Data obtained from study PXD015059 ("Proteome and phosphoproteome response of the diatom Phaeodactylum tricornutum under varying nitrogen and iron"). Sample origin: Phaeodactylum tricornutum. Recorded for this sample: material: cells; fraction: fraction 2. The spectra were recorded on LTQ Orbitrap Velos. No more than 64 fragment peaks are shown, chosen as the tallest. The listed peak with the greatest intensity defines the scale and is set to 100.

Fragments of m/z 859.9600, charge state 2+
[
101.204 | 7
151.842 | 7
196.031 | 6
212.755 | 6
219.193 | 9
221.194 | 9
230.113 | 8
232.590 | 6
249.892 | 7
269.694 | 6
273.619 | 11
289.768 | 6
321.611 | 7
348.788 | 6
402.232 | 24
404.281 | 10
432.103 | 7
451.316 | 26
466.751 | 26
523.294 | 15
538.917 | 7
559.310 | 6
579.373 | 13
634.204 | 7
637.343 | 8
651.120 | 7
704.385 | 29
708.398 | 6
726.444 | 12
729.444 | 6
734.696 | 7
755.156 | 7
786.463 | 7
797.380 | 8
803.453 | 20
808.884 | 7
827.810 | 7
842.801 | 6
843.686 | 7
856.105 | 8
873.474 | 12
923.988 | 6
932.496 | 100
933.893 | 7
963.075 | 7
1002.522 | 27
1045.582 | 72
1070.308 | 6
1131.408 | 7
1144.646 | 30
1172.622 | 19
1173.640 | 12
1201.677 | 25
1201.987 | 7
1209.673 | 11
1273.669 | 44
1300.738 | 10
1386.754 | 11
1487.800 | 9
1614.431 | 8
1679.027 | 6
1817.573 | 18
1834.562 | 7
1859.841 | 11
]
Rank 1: unidentified